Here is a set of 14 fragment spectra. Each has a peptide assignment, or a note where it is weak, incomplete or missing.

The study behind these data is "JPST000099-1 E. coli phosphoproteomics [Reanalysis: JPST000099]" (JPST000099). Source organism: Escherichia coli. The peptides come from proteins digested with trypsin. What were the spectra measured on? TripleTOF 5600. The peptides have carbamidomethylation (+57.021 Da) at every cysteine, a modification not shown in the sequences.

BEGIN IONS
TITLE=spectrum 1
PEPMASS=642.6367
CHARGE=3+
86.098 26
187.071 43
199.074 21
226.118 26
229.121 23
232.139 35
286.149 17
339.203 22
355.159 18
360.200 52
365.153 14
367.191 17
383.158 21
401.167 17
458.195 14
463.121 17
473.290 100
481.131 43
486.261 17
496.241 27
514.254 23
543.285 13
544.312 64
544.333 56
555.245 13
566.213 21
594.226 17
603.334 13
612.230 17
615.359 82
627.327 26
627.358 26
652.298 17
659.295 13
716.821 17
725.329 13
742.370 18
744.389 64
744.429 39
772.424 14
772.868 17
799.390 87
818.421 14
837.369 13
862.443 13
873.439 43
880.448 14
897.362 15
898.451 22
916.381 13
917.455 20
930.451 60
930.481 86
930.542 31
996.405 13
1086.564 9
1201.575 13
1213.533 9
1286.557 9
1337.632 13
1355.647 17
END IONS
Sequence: DT[+79.9663]TTIIDGVGEEAAIQGR [moderate]; else DTT[+79.9663]TIIDGVGEEAAIQGR [very low]
The fragments leave the site open.
Fragment assignments under the best match: 473.29 -> y4, 799.39 -> b8-H3PO4, 615.36 -> y6, 544.31 -> y5, 744.39 -> y7, 930.45 -> y9, 360.20 -> y3, 187.07 -> int(GE), 481.13 -> b4-H2O, 873.44 -> y8, 232.14 -> y2, 86.10 -> L/I immonium, 627.33 -> b6-H3PO4, 514.25 -> b5-H3PO4, 898.45 -> b9-H3PO4, 199.07 -> b2-H3PO4, 742.37 -> b7-H3PO4, 594.23 -> b5-H2O, 401.17 -> b4-H3PO4, 612.23 -> b5, 1355.65 -> b14-H3PO4, 897.36 -> b8, 1201.58 -> y12, 1086.56 -> y11

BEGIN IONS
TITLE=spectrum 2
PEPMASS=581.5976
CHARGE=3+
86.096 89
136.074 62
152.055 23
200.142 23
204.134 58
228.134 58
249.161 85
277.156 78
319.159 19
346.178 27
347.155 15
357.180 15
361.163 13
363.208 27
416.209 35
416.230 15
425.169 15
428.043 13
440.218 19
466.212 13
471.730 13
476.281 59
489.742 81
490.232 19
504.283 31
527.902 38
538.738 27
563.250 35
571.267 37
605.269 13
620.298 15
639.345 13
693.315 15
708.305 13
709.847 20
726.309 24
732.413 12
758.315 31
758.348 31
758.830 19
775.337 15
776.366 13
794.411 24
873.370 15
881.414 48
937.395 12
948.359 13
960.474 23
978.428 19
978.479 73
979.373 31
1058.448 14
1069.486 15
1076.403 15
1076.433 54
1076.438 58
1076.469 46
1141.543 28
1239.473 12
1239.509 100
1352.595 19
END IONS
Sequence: GGIYLYPSTAS[+79.9663]HPDGK [low]; else GGIYLYPST[+79.9663]ASHPDGK [very low]; else GGIYLYPS[+79.9663]TASHPDGK [very low]
The fragments leave the site open.
Fragment assignments under the best match: 1239.51 -> y11, 86.10 -> L/I immonium, 249.16 -> int(IY-CO), 489.74 -> y10-H3PO4++, 277.16 -> int(IY), 978.48 -> y10-H3PO4, 136.07 -> Y immonium, 204.13 -> y2, 228.13 -> b3, 1076.44 -> y10, 881.41 -> y9-H3PO4, 571.27 -> y11-H3PO4++, 416.21 -> y4, 504.28 -> b5, 758.32 -> y13++, 979.37 -> y9, 1141.54 -> y11-H3PO4, 200.14 -> a3, 319.16 -> y3, 440.22 -> int(YLY), 1352.60 -> y12, 357.18 -> int(PSTA), 1058.45 -> y10-H2O

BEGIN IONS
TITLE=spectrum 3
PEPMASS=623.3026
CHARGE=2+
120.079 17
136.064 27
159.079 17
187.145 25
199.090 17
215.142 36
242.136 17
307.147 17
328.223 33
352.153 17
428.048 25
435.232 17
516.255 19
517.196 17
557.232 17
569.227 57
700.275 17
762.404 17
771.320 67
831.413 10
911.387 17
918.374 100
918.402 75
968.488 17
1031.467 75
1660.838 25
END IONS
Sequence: TLIFAMPGS[+79.9663]TK [low]; else TLIFAMPGST[+79.9663]K [low]
The fragments leave the site open.
Fragment assignments under the best match: 918.37 -> y8, 1031.47 -> y9, 771.32 -> y7, 569.23 -> y5, 215.14 -> b2, 328.22 -> b3, 187.15 -> a2, 120.08 -> F immonium, 700.28 -> y6

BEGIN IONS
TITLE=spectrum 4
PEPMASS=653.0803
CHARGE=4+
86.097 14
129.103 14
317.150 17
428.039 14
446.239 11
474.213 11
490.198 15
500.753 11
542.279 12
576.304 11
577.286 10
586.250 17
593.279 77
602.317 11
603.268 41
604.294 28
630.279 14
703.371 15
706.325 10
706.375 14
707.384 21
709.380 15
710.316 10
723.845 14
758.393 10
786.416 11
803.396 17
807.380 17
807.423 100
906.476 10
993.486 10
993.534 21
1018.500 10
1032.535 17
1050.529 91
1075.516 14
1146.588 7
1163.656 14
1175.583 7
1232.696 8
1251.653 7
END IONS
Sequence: VEM[+15.9949]NLVTSQGVGQSIGSVTITETDK [high]
Formula: C108H185N29O43S
Explained intensity: 54%
Fragment assignments: 807.42 -> y7, 1050.53 -> y10, 593.28 -> y5, 586.25 -> b5-NH3, 803.40 -> b7, 1032.54 -> y10-H2O, 490.20 -> b4, 1075.52 -> b10, 86.10 -> L/I immonium, 129.10 -> y1-H2O, 706.38 -> y6, 474.21 -> y4-H2O, 906.48 -> y8, 1018.50 -> b9, 1146.59 -> y11-NH3

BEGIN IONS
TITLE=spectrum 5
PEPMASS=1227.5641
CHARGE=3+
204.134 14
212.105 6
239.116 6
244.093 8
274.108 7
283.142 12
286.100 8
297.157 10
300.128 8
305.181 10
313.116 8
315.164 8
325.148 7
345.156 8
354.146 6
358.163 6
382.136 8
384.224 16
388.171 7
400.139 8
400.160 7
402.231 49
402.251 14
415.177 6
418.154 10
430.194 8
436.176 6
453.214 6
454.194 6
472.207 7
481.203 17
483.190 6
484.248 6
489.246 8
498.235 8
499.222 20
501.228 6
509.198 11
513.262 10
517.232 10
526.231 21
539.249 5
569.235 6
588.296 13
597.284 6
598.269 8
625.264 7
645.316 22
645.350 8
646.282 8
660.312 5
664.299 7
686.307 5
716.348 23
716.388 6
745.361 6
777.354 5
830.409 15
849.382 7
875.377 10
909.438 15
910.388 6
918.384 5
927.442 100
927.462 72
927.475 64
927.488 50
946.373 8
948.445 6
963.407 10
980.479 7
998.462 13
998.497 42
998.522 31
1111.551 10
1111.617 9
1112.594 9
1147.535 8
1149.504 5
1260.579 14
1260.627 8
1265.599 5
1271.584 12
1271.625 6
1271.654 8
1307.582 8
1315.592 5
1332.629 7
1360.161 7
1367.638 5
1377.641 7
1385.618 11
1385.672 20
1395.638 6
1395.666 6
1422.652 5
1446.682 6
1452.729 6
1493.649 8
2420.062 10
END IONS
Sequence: SSEGGVFNNAAQVWNHTFYWNCLAPNAGGEPTGK [high]
Formula: C163H230N46O51S
Explained intensity: 40%
Fragment assignments: 927.46 -> y10, 402.23 -> y4, 998.50 -> y11, 716.35 -> y8, 645.32 -> y7, 499.22 -> b6-H2O, 1385.67 -> y14, 384.22 -> y4-H2O, 830.41 -> y9, 909.44 -> y10-H2O, 204.13 -> y2, 588.30 -> y6, 283.14 -> int(APN), 305.18 -> y3, 963.41 -> b10, 2420.06 -> y21, 513.26 -> y5-H2O, 418.15 -> b5, 517.23 -> b6, 345.16 -> int(CLA), 300.13 -> int(NNA), 400.14 -> b5-H2O, 598.27 -> int(TFYW), 244.09 -> int(EGG), 286.10 -> b3-H2O, 646.28 -> b7-H2O, 946.37 -> b10-NH3, 664.30 -> b7, 980.48 -> y11-H2O, 1271.63 -> y13, 777.35 -> y15-H2O++, 1315.59 -> y23-NH3++, 1367.64 -> y14-H2O

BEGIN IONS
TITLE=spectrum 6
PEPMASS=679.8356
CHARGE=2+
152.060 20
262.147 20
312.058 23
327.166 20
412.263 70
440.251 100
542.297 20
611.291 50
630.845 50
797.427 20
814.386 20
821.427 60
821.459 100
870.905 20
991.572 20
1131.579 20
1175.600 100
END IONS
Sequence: IS[+79.9663]SGLPIFAMSR [low]; else ISS[+79.9663]GLPIFAMSR [low]
The fragments leave the site open.
Fragment assignments under the best match: 440.25 -> b5-H3PO4, 821.43 -> y7, 611.29 -> y5, 630.85 -> p-H3PO4++, 312.06 -> int(S[+79.9663]SG), 262.15 -> y2, 327.17 -> b4-H3PO4

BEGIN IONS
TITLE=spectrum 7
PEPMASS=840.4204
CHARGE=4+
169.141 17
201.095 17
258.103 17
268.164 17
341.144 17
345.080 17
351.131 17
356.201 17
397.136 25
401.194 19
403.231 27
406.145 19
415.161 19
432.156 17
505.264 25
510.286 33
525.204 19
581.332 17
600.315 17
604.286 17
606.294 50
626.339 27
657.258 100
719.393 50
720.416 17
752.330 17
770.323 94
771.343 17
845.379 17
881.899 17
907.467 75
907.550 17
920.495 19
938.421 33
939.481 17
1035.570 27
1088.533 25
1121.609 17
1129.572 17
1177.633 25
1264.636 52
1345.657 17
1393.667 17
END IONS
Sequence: [-17.0265]-QSSEQNLSVPVALEAASSIAESAAQSTITMQAR [high]
Formula: C139H232N40O54S
Explained intensity: 55%
Fragment assignments: 657.26 -> b6, 770.32 -> b7, 907.47 -> y8, 1264.64 -> y12, 719.39 -> y6, 606.29 -> y5, 938.42 -> b9-H2O, 397.14 -> b4-H2O, 1088.53 -> y10-H2O, 505.26 -> y4, 525.20 -> b5-H2O, 581.33 -> int(PVALEA), 258.10 -> a3, 268.16 -> int(PVA), 752.33 -> b7-H2O, 1393.67 -> y13

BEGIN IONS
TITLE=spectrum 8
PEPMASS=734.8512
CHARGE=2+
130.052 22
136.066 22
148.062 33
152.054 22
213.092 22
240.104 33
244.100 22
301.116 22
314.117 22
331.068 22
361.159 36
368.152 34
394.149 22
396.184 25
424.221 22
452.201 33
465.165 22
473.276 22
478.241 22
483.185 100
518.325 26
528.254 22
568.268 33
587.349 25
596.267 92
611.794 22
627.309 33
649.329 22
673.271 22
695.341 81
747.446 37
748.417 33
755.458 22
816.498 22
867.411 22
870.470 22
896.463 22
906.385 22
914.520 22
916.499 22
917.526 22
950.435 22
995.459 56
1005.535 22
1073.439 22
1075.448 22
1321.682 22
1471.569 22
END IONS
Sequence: [-17.0265]-QQQDLVNDALNVE [very high]
Formula: C61H97N17O25
Explained intensity: 34%
Fragment assignments: 483.19 -> b4, 596.27 -> b5, 695.34 -> b6, 995.46 -> b9, 368.15 -> b3, 148.06 -> y1, 130.05 -> y1-H2O, 301.12 -> int(NDA), 465.17 -> b4-H2O, 906.39 -> b8-H2O

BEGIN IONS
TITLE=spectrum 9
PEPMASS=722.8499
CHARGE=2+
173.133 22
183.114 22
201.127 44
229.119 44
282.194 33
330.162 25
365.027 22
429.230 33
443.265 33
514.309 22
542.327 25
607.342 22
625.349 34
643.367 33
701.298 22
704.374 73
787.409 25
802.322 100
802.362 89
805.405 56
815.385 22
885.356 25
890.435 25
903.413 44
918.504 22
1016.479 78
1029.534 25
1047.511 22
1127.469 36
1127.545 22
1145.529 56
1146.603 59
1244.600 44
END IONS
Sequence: VTVELTPYDLS[+79.9663]K [high]
Formula: C62H102N13O24P
Explained intensity: 62%
Fragment assignments: 802.36 -> y6, 1016.48 -> y8, 704.37 -> y6-H3PO4, 1146.60 -> y10-H3PO4, 805.41 -> y7-H3PO4, 1145.53 -> y9, 201.13 -> b2, 229.12 -> int(VE), 903.41 -> y7, 1244.60 -> y10, 625.35 -> b6-H2O, 429.23 -> b4, 643.37 -> b6, 542.33 -> b5, 173.13 -> a2, 183.11 -> b2-H2O, 918.50 -> y8-H3PO4

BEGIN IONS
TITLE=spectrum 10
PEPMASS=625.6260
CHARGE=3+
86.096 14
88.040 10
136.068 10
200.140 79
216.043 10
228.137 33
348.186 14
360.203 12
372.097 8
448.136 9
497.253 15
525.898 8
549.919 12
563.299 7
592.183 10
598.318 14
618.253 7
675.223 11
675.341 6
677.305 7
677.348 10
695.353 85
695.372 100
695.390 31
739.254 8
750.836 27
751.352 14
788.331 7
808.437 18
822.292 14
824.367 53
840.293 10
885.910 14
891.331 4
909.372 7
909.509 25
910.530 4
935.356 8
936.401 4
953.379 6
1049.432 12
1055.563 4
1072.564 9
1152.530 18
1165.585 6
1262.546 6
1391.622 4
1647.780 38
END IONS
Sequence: NIFGYQY[+79.9663]TIPTHQGR [low]; else NIFGY[+79.9663]QYTIPTHQGR [very low]; else NIFGYQYT[+79.9663]IPTHQGR [very low]
The fragments leave the site open.
Fragment assignments under the best match: 695.35 -> y6, 200.14 -> a2, 824.37 -> y13++, 228.14 -> b2, 750.84 -> y12++, 808.44 -> y7, 1152.53 -> y9, 497.25 -> y4, 86.10 -> L/I immonium, 348.19 -> y6++, 360.20 -> y3, 549.92 -> y13+++, 1049.43 -> b8-H2O, 677.35 -> y6-H2O, 216.04 -> Y(ph) immonium, 592.18 -> int(GYQY[+79.9663]), 372.10 -> int(QY[+79.9663]), 1262.55 -> y10-H2O

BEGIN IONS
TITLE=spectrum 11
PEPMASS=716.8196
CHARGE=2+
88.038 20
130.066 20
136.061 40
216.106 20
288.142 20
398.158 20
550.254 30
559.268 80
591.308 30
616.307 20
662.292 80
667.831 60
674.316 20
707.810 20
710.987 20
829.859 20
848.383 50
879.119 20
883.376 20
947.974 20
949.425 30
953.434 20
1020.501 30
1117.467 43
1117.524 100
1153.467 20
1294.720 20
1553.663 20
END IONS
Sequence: WEPATWPTECR [high]
Formula: C64H89N17O19S
Explained intensity: 45%
Fragment assignments: 1117.52 -> y9, 662.29 -> y5, 559.27 -> y9++, 848.38 -> y6, 550.25 -> y9-H2O++, 949.43 -> y7, 288.14 -> a2, 707.81 -> p-H2O++

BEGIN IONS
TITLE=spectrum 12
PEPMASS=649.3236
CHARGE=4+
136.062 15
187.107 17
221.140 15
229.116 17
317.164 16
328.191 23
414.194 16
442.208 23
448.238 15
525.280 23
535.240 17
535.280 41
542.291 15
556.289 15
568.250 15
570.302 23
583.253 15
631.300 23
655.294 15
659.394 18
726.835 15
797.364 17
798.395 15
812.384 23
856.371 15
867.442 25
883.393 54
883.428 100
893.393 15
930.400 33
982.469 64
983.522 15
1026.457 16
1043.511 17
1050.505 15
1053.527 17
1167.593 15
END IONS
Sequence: SVANSQDIDLVVDANAVAYNSSDVK [high]
Formula: C109H176N30O43
Explained intensity: 48%
Fragment assignments: 883.43 -> y8, 982.47 -> y9, 535.28 -> y5, 930.40 -> b9, 631.30 -> y6-H2O, 812.38 -> y7, 442.21 -> y8++, 187.11 -> b2, 797.36 -> b8-H2O, 1043.51 -> b10, 1053.53 -> y10, 1026.46 -> b10-NH3, 448.24 -> y4

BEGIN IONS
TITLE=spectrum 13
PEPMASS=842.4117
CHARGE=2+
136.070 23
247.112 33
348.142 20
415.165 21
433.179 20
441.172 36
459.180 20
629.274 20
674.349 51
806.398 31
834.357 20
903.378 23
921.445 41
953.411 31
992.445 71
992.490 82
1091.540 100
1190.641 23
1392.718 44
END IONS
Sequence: QYTTVVADTGDIAAMK [high]
Formula: C72H118N18O26S
Explained intensity: 52%
Fragment assignments: 1091.54 -> y11, 992.49 -> y10, 674.35 -> b6-H2O, 1392.72 -> y14, 921.45 -> y9, 806.40 -> y8, 1190.64 -> y12

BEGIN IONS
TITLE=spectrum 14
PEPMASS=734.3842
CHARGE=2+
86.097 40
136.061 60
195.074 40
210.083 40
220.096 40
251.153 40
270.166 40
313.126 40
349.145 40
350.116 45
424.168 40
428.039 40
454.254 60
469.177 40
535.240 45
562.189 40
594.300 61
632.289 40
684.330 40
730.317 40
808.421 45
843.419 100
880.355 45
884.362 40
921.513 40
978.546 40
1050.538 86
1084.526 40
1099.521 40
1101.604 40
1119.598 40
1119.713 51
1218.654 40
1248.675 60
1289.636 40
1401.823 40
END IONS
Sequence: VVANQIIHMLESN [high]
Formula: C63H106N18O20S
Explained intensity: 22%
Fragment assignments: 843.42 -> y7, 1248.68 -> b11, 86.10 -> L/I immonium, 220.10 -> y2, 730.32 -> y6, 1084.53 -> y9, 1101.60 -> b10-H2O